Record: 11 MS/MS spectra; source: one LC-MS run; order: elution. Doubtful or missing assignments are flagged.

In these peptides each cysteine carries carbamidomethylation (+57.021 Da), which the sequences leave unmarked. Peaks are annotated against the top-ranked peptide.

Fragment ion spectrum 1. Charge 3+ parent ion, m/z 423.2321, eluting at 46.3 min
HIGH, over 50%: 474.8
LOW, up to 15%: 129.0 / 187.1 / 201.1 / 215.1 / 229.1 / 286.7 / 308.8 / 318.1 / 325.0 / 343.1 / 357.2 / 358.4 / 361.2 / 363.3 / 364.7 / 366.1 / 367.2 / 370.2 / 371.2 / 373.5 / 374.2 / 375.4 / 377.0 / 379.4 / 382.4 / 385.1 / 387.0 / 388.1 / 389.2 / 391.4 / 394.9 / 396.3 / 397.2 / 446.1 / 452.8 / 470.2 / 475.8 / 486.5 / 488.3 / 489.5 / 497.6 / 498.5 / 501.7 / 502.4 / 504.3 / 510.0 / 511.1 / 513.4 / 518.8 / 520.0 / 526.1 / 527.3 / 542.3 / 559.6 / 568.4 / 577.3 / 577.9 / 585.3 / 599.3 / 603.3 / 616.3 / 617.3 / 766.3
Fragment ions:
y9+++: 385.1
b2+ +DV: 215.1
a2+: 187.1
Sequence: DVRMTYKIKN (good)

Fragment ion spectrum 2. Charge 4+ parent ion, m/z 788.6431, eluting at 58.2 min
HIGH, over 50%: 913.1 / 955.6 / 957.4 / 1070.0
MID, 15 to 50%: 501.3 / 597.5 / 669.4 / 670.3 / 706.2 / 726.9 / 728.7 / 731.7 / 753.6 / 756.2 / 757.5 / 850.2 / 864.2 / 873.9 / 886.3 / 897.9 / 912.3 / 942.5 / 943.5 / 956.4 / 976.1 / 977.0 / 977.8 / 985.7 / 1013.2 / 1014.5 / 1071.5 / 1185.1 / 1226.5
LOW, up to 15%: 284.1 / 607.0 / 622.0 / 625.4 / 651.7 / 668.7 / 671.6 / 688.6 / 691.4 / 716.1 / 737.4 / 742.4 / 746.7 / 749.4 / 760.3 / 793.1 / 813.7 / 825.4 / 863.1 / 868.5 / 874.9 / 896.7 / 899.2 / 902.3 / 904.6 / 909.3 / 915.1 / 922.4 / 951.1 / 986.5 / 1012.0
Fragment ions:
y3+ +PAP: 284.1
y10+: 942.5
y11+ +E: 1071.5
y16++: 793.1
y19++ +PDL: 955.6
y21++ +PM: 1070.0
y22+++ +K: 756.2
y26+++: 912.3
b7+: 757.5
b8+ +E: 886.3
b9+ +K: 1014.5
b11++ +PM: 622.0
b17++: 913.1
b18++ +Q: 977.0
b8-H2O+: 868.5
Sequence: DSSKPIEEKPMPDLGAEQKESAPSSTKPAP (good)

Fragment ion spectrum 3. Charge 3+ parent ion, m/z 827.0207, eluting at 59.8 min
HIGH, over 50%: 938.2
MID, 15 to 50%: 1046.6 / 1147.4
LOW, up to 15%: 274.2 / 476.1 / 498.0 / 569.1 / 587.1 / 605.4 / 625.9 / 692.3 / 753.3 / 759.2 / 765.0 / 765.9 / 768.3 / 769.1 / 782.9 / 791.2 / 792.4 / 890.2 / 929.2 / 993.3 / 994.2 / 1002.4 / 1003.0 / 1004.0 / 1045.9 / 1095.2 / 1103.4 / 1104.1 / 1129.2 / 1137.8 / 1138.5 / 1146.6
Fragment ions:
y7+: 791.2
y13++: 768.3
y16++ +PEL: 938.2
y18++ +SE: 1045.9
y19++ +D: 1103.4
y20++ +S: 1147.4
b6-H2O+: 587.1
y20-H2O+++ or y13-H2O++: 759.2
y17++ or y9-NH3+: 1002.4
Sequence: DASDSEPELEEEEEVGSNEKKE (good)

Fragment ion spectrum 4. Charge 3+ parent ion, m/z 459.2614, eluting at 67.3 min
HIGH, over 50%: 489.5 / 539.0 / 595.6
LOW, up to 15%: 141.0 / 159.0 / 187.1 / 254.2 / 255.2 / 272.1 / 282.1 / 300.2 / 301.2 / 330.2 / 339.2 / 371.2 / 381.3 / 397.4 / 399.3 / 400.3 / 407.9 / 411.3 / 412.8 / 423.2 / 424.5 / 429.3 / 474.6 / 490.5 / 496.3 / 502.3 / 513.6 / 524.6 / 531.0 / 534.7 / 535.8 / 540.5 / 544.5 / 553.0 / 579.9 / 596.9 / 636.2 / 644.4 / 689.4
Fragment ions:
y7++: 407.9
y8++ +Y: 489.5
y9++ +V: 539.0
y10++ +L: 595.6
y10+++: 397.4
b2+ +DA: 187.1
b3+ +L: 300.2
b4+ +V: 399.3
a2+: 159.0
b4+ M+1: 400.3
Sequence: DALVYNNLVRAK (good)

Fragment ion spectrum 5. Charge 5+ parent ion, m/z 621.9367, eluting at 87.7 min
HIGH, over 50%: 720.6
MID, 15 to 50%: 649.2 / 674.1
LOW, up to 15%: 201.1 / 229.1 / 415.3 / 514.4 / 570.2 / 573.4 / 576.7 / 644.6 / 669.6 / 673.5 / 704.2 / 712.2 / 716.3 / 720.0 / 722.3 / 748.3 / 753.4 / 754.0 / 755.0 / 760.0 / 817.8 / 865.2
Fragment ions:
y14++: 748.3
y23+++: 865.2
a2+: 201.1
Sequence: DIWVTSKLWCNAHAPEAVPKALEKTLK (tentative)

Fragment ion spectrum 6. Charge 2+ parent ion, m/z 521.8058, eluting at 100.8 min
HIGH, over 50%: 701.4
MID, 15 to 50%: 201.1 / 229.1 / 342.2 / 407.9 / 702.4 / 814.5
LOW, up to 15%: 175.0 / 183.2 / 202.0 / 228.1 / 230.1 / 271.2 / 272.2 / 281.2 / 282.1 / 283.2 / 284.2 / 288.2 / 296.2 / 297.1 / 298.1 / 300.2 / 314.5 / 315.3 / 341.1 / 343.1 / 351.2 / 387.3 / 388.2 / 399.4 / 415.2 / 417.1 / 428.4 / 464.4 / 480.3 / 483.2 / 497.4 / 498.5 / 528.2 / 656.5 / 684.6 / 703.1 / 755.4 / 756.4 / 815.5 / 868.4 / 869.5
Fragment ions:
y1+ +R: 175.0
y2+ +I: 288.2
y3+ +V: 387.3
y5+ +WQ: 701.4
y5++: 351.2
y6+ +I: 814.5
y6++: 407.9
b2+ +DL: 229.1
b3+ +I: 342.2
b4+ +W: 528.2
b6+ +QV: 755.4
b7+ +I: 868.4
y4-H2O+: 497.4
a2+: 201.1
y3+ M+1: 388.2
y5+ M+1: 702.4
b6+ M+1: 756.4
y6+ M+1: 815.5
b7+ M+1: 869.5
Sequence: DLIWQVIR (firm)

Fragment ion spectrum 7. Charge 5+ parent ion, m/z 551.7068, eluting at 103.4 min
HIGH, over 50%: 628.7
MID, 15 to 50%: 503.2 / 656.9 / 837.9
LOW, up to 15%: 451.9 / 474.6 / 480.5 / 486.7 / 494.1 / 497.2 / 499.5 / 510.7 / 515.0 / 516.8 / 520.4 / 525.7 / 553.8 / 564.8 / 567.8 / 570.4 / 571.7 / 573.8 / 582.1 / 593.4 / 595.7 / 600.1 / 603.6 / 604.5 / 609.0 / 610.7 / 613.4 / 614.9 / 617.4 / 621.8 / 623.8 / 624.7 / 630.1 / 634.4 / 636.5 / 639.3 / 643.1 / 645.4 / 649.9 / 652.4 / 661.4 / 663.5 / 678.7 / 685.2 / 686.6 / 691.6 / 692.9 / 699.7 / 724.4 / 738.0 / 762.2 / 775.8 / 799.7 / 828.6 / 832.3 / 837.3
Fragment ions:
b19+++ or y19-H2O+++: 724.4
Sequence: DALHEHAEKLNLIATYGRHLLNLI (good)

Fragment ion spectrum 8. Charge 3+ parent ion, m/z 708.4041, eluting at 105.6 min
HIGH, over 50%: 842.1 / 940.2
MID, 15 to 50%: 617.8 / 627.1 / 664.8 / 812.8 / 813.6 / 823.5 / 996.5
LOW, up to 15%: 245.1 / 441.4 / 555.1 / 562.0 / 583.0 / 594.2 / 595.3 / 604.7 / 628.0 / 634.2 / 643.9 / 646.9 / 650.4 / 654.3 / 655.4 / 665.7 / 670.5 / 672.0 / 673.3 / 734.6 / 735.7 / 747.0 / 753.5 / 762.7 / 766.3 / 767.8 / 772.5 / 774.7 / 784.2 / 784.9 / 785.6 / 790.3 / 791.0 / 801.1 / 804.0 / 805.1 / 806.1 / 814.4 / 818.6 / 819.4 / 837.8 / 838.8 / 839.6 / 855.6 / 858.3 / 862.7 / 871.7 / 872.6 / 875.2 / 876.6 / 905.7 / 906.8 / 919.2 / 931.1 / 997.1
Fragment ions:
y2+ +LL: 245.1
y4+ +PV: 441.4
y6+ +VN: 654.3
y7+ +I: 767.8
b6+: 673.3
b14++: 784.9
b15++ +N: 842.1
b16+++ +P: 594.2
b17++ +V: 940.2
b17+++: 627.1
b18++ +L: 996.5
b18+++: 664.8
Sequence: DVDDVEKISVKQIVNPVLL (firm)

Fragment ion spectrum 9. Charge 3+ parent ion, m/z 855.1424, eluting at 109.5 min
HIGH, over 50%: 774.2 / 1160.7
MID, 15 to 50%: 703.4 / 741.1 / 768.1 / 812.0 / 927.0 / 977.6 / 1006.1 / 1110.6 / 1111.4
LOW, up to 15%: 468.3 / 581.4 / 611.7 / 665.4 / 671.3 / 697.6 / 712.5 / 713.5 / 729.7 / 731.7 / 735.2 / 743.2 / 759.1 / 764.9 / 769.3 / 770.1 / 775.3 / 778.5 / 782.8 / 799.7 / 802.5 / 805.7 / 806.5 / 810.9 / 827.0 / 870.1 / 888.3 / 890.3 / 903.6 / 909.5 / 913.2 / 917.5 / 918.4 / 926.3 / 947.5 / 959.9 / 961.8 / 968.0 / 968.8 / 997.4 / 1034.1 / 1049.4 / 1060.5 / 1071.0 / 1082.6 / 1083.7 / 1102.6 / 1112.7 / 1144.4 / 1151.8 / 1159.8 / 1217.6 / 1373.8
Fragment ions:
y7+: 712.5
b15++: 870.1
b19+++: 703.4
b20++ +L: 1110.6
b20+++: 741.1
b21+++ +V: 774.2
b16-NH3++: 918.4
b21-H2O+++ or b21-NH3+++: 768.1
y7+ M+1: 713.5
Sequence: DYSIKPRLSYNTVNSITGPLVIL (good)

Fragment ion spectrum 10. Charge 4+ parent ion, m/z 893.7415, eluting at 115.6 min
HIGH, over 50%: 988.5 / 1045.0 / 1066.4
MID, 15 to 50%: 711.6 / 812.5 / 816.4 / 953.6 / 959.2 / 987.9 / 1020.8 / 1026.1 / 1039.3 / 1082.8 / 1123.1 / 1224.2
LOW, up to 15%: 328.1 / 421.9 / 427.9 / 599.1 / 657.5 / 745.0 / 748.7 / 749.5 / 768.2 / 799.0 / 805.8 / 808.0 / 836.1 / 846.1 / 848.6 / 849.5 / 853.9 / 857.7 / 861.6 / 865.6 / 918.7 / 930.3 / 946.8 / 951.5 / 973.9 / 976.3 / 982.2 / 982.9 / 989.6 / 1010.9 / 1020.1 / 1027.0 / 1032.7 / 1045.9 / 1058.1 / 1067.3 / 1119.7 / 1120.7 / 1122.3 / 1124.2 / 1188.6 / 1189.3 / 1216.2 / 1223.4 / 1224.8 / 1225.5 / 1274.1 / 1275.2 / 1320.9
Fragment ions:
y15++: 861.6
y17++ +AL: 953.6
y19++ +PQ: 1066.4
y20++ +I: 1123.1
y21++ +M: 1188.6
y22++ +A: 1224.2
y22+++: 816.4
y23+++ +V: 849.5
y25+++ +NQ: 930.3
y26+++ +S: 959.2
y27+++ +S: 987.9
y29+++ +GL: 1045.0
b3+ +DVL: 328.1
b20++: 1026.1
y10-NH3+: 1120.7
Sequence: DVLLGLSSNQVAMIPQALLSPMRPVLRPNEKAN (good)

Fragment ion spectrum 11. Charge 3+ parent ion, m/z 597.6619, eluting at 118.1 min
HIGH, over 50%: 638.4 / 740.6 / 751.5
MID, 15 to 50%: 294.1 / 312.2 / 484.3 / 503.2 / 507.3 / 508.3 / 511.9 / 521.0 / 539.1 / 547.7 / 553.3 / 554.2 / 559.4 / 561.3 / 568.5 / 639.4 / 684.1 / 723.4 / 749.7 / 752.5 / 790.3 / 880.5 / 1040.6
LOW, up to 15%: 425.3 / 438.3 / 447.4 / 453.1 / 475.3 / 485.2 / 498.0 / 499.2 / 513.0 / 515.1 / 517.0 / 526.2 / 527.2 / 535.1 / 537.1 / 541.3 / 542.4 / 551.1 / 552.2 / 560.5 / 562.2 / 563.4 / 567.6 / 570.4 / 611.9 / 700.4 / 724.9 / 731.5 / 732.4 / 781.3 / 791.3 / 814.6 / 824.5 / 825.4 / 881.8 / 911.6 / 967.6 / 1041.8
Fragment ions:
y2+ +FK: 294.1
y4+ +NV: 507.3
y5+ +M: 638.4
y6+ +I: 751.5
y7+ +E: 880.5
y8+ +S: 967.6
y8++: 484.3
y9++ +T: 535.1
y12++ +KAV: 684.1
y13++ +I: 740.6
y14++ +V: 790.3
b3+ +DPV: 312.2
b4+ +I: 425.3
b5+ +K: 553.3
b7+ +AV: 723.4
b8+ +T: 824.5
b9+ +S: 911.6
b10+ +E: 1040.6
b10++: 521.0
b14++: 749.7
b9-H2O++: 447.4
b10-H2O++: 511.9
b11-H2O++: 568.5
y5+ M+1: 639.4
y6+ M+1: 752.5
b10+ M+1: 1041.8
Sequence: DPVIKAVTSEIMNVFK (firm)

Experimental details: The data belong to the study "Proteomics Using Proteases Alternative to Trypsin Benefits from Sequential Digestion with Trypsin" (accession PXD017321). Organism(s): Schizosaccharomyces pombe OY26. The sample: strain: oy26; material: whole cell lysate; extract: in-gel digest with AspN. The digestion used Asp-N. Measured on LTQ Orbitrap Elite (CID). The fragment scans are low resolution (about ±0.5 m/z).